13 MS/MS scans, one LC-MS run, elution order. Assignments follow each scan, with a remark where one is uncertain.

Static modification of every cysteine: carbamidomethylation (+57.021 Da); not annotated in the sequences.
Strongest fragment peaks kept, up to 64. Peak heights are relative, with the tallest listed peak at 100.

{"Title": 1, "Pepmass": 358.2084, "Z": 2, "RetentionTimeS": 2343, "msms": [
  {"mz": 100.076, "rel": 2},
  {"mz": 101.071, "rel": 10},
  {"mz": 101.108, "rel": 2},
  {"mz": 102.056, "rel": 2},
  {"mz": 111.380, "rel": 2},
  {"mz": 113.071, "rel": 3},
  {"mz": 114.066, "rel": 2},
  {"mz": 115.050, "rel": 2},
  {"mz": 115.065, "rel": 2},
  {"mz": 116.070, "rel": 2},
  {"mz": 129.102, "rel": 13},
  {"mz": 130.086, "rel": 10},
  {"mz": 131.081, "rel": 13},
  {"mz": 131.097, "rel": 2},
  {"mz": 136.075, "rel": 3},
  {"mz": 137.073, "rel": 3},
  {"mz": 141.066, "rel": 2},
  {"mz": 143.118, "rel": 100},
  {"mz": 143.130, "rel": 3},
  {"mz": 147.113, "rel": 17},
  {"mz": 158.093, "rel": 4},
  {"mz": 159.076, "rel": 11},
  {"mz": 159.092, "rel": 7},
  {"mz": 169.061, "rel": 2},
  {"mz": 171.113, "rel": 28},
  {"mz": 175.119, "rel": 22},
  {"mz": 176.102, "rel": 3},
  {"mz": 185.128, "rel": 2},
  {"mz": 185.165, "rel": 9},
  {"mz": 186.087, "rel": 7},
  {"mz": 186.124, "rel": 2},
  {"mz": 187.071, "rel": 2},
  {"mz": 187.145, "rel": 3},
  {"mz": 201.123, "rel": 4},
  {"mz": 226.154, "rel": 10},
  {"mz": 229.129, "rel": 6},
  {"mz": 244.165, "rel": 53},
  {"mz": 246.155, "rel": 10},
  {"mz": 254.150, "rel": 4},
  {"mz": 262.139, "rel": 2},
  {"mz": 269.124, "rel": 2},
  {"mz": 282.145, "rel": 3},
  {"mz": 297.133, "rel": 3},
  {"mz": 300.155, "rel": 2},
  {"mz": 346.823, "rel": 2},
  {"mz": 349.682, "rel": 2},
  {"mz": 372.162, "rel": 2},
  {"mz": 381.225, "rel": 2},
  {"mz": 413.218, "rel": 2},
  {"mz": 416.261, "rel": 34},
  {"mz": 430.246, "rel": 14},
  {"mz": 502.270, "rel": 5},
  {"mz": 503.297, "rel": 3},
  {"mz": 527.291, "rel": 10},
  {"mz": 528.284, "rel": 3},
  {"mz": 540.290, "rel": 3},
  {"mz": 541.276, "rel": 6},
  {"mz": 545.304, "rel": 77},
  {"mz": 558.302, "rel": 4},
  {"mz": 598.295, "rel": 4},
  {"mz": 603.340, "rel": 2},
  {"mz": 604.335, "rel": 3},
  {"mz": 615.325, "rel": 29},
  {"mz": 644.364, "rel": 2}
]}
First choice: no confident match

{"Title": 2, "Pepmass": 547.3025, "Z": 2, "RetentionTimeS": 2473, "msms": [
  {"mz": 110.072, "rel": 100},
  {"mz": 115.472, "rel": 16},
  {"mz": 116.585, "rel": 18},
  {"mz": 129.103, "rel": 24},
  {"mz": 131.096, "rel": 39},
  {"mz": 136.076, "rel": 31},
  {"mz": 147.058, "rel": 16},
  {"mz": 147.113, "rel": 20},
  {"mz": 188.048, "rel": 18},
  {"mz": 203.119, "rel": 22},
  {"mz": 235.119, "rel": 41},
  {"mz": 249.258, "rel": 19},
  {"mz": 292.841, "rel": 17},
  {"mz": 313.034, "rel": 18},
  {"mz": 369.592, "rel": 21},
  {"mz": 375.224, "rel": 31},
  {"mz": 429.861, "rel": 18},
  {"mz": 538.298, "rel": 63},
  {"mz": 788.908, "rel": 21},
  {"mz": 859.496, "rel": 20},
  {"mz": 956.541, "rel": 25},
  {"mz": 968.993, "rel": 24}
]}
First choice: HPGATVGVVEK
Chance of being right: 75%
Assignments: 110.072 immonium H; 129.103 y1-H2O; 147.113 y1; 235.119 b2; 375.224 y3; 538.298 precursor-H2O^2+; 859.496 y9; 956.541 y10

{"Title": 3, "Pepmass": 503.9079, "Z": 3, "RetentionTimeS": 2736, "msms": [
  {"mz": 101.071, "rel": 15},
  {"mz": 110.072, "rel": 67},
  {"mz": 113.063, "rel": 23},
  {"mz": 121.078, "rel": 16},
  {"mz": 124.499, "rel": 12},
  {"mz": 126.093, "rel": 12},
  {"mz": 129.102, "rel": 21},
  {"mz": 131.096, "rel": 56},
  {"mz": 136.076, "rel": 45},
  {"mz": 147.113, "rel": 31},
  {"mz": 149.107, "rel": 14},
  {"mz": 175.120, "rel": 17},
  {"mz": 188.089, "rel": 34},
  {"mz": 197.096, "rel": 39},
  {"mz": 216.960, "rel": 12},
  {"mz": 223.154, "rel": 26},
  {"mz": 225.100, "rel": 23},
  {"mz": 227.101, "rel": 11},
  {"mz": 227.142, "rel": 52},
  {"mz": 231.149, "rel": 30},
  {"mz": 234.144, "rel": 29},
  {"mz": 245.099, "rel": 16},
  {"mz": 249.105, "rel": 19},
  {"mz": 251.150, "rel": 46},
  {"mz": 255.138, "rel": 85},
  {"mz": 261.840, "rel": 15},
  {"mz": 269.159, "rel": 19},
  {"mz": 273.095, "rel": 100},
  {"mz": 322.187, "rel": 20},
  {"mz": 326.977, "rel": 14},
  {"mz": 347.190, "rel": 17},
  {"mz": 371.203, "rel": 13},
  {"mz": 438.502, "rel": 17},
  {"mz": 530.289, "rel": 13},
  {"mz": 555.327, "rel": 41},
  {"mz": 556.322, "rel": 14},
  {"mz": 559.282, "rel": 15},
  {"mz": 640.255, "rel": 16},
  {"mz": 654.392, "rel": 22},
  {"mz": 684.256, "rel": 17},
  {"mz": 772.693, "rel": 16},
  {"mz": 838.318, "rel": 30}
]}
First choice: HIGGCDDTVALHSK
Chance of being right: 95%
Assignments: 110.072 immonium H; 129.102 y1-H2O; 147.113 y1; 223.154 a2; 234.144 y2; 251.150 b2; 269.159 y5-H2O^2+; 322.187 internal-ALH; 371.203 y3; 555.327 y5; 640.255 b6; 654.392 y6; 838.318 b8-H2O

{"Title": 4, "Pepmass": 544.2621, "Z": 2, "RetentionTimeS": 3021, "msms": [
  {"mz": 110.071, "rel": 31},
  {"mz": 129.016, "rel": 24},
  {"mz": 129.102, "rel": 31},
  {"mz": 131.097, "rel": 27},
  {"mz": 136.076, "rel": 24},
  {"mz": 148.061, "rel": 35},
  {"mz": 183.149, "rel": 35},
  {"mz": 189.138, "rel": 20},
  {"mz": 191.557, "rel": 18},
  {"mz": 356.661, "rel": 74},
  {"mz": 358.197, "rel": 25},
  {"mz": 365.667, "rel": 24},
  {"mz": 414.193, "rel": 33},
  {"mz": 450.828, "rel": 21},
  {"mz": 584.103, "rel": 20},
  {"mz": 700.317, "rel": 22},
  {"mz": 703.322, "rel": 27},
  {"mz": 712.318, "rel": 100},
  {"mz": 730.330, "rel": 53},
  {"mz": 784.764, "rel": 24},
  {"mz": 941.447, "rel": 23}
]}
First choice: RHEGYSPLE
Chance of being right: 60%
Assignments: 110.071 immonium H; 136.076 immonium Y; 148.061 y1; 356.661 b6-H2O^2+; 358.197 y3; 365.667 b6^2+; 414.193 b7^2+; 712.318 b6-H2O; 730.330 b6

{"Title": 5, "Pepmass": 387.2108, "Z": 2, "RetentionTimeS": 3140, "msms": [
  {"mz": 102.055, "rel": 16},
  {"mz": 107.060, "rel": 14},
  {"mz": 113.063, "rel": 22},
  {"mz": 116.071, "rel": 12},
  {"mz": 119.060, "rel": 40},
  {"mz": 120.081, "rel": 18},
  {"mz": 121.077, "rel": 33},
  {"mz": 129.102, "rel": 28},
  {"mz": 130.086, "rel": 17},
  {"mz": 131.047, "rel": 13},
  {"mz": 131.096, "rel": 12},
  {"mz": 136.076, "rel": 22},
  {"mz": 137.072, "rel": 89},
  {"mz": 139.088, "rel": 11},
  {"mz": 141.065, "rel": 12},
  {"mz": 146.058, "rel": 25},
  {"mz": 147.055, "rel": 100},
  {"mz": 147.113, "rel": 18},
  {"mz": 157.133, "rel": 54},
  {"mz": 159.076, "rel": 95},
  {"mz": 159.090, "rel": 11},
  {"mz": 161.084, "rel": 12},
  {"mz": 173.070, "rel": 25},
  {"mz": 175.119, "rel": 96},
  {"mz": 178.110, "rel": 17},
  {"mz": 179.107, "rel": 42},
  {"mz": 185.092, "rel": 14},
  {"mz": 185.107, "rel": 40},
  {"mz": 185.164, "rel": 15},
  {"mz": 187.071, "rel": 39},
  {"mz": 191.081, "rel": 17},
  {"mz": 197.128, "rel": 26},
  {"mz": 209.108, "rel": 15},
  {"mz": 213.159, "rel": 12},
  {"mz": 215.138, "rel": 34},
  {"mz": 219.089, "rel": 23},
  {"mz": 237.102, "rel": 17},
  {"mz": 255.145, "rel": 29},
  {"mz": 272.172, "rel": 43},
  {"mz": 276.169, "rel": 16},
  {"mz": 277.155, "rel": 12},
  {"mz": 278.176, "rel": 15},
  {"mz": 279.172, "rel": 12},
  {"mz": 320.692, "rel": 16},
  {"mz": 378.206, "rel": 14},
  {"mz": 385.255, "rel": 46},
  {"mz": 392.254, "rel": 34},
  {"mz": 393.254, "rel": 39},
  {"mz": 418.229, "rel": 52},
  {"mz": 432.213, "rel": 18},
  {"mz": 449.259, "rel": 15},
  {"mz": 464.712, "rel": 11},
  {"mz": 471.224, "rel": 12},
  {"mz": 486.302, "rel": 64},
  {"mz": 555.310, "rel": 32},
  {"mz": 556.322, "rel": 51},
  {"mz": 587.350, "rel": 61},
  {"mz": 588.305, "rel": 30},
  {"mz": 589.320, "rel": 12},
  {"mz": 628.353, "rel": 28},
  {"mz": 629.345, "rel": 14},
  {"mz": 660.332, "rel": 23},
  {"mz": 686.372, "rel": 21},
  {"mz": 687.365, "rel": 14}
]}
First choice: DATTLPR
Chance of being right: 90%
Assignments: 159.076 a2; 175.119 y1; 187.071 b2; 255.145 y2-NH3; 272.172 y2; 320.692 y6-H2O^2+; 378.206 precursor-H2O^2+; 385.255 y3; 486.302 y4; 587.350 y5

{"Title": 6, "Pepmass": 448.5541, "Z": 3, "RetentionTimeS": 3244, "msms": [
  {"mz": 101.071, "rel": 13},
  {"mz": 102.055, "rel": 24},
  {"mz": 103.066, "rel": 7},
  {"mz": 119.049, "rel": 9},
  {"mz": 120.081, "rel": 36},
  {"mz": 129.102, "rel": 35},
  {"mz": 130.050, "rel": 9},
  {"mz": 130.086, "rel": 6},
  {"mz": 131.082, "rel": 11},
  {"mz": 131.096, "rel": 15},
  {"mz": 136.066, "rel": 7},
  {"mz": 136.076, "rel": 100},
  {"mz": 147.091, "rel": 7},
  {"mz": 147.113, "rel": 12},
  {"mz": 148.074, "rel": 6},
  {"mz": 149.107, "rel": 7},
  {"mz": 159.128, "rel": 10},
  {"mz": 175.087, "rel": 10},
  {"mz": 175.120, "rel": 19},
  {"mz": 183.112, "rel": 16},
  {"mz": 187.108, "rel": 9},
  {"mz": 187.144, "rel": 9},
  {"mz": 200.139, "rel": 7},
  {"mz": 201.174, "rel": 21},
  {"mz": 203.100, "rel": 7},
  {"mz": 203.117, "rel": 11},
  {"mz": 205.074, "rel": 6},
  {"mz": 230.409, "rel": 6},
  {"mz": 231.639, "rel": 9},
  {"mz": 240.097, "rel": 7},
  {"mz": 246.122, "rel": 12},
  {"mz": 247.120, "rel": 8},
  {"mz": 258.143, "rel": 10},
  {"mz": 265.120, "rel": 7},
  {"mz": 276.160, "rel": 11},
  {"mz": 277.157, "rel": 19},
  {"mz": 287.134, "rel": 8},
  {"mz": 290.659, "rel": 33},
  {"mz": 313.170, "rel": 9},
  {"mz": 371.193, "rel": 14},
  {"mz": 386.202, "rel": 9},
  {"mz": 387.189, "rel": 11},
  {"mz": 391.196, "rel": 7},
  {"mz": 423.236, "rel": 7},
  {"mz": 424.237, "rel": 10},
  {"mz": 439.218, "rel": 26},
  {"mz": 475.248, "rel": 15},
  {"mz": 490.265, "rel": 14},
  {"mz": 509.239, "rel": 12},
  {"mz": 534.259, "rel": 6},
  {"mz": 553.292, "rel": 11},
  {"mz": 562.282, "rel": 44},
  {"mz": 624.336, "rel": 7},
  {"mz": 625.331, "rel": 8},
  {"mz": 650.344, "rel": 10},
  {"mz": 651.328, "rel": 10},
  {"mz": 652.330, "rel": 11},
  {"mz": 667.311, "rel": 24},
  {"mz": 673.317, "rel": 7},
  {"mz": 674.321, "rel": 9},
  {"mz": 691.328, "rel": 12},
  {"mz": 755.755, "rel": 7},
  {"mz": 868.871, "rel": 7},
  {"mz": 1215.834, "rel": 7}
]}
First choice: FKDVYESAQEK
Chance of being right: 99%
Assignments: 101.071 immonium Q; 102.055 immonium E; 120.081 immonium F; 129.102 y1-H2O; 130.086 y1-NH3; 136.076 immonium Y; 147.113 y1; 258.143 y2-H2O; 287.134 internal-SAQ; 386.202 y3-H2O; 387.189 y3-NH3; 391.196 b3; 475.248 y4; 490.265 b4; 562.282 y5; 673.317 y6-H2O; 691.328 y6

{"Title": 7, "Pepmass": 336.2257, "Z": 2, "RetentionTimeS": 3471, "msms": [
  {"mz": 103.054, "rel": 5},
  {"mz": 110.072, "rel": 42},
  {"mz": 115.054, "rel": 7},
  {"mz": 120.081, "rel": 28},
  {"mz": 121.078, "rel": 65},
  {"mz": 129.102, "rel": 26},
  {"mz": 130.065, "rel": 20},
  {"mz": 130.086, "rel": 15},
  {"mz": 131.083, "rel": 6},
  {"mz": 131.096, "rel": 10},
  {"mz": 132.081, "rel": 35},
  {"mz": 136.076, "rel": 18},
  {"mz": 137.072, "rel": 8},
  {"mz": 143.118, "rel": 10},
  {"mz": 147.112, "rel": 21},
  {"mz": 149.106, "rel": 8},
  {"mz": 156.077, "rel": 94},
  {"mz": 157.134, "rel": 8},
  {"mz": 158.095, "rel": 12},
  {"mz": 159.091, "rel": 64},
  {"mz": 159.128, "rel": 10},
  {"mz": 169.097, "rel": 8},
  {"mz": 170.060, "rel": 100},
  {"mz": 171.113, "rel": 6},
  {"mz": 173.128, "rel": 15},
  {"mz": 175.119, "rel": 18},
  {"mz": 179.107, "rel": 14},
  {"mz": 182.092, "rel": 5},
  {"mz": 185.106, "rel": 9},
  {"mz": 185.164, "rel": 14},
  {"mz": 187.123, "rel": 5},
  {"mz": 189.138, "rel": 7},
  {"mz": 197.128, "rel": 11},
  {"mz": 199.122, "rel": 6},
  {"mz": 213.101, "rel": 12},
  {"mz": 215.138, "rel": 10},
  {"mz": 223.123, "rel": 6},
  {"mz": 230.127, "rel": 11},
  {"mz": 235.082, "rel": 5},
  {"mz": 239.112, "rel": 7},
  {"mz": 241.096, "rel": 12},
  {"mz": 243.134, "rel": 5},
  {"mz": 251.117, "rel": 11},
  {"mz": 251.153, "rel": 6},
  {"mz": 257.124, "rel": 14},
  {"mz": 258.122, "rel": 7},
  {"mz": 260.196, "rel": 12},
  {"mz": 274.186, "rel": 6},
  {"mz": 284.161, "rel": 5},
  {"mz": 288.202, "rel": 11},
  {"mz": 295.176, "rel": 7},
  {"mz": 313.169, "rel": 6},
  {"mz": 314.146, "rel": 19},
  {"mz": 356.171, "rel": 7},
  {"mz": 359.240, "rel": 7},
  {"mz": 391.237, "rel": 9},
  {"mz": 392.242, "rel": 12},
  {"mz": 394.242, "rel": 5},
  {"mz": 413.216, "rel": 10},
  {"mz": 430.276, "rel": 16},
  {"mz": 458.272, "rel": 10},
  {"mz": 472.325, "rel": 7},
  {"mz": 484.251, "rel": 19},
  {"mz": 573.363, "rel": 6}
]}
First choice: not identified

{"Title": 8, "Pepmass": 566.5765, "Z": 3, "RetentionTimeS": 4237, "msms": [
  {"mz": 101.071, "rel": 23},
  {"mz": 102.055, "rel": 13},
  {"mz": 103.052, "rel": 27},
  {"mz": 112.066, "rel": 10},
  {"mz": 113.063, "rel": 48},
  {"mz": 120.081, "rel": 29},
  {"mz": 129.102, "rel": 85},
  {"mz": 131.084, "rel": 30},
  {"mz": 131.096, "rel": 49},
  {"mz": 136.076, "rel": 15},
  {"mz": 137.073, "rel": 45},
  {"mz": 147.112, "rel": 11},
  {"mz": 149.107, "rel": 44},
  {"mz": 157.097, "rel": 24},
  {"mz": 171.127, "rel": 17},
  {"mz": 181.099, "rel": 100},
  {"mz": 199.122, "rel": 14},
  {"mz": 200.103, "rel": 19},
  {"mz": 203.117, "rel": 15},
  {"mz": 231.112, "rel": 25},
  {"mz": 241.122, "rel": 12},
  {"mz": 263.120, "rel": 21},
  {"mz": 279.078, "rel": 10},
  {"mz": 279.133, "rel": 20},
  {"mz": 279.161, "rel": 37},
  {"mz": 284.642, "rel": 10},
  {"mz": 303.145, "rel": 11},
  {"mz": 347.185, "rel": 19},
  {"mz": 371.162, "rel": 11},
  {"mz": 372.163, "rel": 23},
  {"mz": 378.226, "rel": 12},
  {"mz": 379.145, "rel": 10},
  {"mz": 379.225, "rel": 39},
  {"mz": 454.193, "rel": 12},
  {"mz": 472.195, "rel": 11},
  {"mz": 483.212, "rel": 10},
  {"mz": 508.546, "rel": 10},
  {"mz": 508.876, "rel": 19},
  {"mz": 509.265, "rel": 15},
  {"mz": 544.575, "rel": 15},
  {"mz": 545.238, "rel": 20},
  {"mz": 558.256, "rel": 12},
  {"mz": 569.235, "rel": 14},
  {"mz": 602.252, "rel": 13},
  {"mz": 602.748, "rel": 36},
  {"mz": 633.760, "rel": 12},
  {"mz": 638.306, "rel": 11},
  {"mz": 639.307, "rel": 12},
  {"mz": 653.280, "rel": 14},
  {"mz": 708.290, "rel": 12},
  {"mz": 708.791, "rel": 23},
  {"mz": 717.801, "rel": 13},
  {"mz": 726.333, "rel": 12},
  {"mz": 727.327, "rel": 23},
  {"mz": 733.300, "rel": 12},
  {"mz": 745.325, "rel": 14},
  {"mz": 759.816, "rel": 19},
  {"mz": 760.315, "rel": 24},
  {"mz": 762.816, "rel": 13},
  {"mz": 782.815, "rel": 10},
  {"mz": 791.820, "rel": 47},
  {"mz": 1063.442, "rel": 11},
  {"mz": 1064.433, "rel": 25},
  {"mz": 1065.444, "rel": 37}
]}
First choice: GVQFEGDGYTHCEAK
Chance of being right: 80%
Assignments: 101.071 immonium Q; 102.055 immonium E; 120.081 immonium F; 129.102 a2; 136.076 immonium Y; 147.112 y1; 157.097 b2; 483.212 y8^2+; 569.235 y10^2+; 633.760 y11^2+; 727.327 y6-H2O; 745.325 y6; 762.816 y13-NH3^2+

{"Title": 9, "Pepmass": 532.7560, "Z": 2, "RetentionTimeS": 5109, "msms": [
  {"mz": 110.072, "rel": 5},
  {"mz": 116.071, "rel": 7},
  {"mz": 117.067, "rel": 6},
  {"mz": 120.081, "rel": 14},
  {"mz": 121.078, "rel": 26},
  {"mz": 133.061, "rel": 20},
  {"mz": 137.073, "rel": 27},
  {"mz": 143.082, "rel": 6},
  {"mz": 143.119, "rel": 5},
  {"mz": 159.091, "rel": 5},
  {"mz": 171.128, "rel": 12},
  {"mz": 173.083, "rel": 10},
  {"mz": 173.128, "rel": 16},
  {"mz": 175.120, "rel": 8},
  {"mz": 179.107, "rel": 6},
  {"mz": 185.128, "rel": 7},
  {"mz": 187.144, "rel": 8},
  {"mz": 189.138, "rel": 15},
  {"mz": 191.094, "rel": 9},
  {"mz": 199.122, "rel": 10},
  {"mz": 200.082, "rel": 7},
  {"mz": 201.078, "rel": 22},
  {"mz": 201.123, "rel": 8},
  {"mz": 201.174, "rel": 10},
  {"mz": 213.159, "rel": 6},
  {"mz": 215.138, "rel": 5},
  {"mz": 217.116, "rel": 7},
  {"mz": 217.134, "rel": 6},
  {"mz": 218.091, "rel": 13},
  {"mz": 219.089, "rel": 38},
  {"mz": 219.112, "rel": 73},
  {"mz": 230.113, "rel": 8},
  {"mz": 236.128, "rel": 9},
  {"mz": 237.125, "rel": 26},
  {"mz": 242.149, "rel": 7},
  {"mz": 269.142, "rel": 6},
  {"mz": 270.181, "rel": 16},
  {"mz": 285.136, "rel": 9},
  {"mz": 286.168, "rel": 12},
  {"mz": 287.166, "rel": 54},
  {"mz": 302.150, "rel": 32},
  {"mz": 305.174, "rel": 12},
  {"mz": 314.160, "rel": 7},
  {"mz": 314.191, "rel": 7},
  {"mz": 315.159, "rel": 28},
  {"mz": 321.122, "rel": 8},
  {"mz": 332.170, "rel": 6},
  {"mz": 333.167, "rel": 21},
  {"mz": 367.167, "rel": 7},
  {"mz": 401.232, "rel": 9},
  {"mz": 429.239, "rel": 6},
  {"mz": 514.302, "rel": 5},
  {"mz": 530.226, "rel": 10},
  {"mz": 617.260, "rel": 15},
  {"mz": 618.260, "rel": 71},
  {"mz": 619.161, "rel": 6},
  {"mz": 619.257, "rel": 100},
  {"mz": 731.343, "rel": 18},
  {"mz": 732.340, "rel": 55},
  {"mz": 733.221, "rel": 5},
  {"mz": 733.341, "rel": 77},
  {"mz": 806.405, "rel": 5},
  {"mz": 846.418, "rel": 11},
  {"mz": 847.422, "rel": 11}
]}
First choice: unassigned

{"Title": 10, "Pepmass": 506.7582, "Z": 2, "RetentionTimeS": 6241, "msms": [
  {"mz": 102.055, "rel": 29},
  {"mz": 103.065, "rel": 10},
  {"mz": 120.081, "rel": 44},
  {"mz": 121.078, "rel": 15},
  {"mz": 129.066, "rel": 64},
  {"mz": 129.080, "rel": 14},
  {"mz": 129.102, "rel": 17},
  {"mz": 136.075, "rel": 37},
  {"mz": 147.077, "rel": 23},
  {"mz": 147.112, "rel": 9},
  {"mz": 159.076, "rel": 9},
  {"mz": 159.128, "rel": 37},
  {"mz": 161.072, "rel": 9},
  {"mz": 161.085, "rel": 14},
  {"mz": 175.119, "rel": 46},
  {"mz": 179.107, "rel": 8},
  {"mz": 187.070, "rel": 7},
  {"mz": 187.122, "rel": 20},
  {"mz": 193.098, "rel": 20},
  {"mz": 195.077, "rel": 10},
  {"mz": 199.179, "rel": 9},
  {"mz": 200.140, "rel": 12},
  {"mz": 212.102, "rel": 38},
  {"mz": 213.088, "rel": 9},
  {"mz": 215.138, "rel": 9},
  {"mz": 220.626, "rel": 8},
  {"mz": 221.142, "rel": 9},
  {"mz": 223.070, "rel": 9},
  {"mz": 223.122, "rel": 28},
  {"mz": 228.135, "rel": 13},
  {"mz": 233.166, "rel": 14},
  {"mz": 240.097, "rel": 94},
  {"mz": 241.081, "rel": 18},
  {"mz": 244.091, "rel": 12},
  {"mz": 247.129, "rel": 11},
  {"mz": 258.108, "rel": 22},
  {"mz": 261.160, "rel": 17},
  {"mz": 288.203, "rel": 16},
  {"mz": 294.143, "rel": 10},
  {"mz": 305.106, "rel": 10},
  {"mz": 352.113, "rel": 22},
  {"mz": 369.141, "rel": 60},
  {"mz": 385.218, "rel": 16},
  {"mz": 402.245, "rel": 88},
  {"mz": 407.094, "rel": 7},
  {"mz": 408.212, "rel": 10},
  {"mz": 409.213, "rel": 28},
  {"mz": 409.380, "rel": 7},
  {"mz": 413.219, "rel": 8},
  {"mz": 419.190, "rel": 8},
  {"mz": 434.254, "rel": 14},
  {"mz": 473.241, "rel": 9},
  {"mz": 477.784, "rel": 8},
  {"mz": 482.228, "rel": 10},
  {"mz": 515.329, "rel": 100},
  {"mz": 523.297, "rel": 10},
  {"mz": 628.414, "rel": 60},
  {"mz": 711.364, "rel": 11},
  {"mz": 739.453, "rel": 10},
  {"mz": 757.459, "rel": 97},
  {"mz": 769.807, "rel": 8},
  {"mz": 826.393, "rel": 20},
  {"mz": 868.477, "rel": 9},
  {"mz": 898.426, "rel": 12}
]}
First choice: [Gln->pyro-Glu]-QGAELENLR
Chance of being right: 75%
Assignments: 102.055 immonium E; 175.119 y1; 212.102 a3; 223.070 b3-NH3; 240.097 b3; 258.108 internal-GAE; 288.203 y2; 352.113 b4-NH3; 369.141 b4; 385.218 y3-NH3; 402.245 y3; 482.228 b5

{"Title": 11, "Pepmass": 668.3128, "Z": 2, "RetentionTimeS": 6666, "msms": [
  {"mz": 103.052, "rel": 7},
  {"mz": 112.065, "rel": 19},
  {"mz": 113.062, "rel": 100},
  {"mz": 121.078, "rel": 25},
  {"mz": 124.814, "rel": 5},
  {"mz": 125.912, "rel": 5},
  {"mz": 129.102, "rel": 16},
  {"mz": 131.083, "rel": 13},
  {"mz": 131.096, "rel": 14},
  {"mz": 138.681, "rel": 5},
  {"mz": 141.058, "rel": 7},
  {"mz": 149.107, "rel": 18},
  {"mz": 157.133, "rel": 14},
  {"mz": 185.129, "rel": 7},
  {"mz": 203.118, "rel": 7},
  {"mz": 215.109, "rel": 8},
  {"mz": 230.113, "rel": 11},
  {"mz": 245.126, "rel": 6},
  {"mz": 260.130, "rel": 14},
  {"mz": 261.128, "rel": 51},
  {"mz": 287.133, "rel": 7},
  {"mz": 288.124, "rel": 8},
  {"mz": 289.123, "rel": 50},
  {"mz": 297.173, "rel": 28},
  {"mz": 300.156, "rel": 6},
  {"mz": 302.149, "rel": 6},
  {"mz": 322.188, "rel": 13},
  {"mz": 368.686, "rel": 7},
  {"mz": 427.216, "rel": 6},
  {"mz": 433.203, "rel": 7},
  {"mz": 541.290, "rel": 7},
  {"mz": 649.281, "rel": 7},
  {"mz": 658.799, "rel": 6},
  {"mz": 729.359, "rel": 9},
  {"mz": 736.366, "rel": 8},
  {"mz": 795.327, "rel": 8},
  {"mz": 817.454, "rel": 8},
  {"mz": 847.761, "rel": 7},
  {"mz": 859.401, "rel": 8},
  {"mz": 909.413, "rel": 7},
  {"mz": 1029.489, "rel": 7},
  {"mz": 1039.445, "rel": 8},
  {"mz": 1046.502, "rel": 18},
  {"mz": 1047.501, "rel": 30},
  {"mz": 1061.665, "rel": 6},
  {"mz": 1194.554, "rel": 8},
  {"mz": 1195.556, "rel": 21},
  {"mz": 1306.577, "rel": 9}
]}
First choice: no peptide assigned

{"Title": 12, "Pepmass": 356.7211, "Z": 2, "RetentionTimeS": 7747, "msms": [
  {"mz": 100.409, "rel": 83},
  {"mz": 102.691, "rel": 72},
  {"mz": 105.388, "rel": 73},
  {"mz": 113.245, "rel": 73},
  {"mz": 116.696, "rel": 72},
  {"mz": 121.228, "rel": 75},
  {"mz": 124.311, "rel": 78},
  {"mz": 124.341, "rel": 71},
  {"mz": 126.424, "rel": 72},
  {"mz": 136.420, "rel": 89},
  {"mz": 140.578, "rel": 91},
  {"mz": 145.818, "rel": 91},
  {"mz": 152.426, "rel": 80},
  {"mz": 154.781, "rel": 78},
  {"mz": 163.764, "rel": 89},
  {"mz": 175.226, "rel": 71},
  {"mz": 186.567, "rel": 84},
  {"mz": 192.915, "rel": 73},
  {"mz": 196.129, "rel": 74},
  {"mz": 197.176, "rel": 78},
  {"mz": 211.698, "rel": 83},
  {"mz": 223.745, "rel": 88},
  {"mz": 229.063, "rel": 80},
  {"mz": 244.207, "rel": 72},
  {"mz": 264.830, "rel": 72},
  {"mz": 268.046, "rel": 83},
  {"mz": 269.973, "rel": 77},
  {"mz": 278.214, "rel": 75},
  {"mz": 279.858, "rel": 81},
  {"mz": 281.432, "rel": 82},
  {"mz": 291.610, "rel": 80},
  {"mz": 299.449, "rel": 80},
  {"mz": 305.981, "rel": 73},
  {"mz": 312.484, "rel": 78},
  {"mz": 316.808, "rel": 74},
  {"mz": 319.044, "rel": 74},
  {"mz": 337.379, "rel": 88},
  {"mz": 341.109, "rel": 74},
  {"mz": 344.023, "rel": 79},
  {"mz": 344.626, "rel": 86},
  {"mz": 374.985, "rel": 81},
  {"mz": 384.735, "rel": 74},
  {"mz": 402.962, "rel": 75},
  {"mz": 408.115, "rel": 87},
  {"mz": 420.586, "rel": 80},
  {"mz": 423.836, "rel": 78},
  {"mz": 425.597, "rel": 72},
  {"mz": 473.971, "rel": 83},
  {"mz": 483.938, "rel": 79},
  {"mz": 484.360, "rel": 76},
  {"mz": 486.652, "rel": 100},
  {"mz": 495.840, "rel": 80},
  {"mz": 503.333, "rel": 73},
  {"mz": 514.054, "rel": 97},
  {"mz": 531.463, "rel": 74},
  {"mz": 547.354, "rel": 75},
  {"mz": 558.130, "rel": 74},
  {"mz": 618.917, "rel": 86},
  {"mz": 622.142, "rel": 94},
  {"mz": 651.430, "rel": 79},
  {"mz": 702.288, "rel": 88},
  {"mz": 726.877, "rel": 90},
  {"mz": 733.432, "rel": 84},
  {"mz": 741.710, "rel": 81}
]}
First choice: not identified

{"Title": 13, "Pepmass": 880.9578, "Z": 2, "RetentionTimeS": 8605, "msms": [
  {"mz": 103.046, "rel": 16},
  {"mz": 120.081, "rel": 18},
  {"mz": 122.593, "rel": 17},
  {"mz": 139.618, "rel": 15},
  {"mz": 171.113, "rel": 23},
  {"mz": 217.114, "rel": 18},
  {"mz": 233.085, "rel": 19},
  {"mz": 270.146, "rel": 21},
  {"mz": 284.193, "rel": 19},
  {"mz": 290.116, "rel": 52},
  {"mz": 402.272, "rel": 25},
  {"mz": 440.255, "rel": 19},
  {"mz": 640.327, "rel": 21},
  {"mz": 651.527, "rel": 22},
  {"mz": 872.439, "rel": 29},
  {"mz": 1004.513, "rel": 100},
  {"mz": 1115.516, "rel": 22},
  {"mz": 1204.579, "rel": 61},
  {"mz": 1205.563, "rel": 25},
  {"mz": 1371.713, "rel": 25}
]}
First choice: AVSSLVAEPENFDVGVK
Chance of being right: 90%
Assignments: 120.081 immonium F; 171.113 b2; 402.272 y4; 440.255 b5-H2O; 872.439 precursor-NH3^2+; 1004.513 y9; 1115.516 y10-H2O; 1204.579 y11

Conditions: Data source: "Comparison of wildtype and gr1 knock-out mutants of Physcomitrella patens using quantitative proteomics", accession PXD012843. Species: Physcomitrium patens. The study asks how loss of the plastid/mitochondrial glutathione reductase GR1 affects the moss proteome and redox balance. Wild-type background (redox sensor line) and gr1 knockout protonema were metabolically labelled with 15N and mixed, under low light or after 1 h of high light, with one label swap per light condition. Sample details: material: protonema; treatment: high light; time: 1 h; mixed genotypes: wild type background (plastid roGFP2 sensor line) and gr1 knockout. enzyme=trypsin. The fragmentation method was HCD, and the measurements were made on Q Exactive.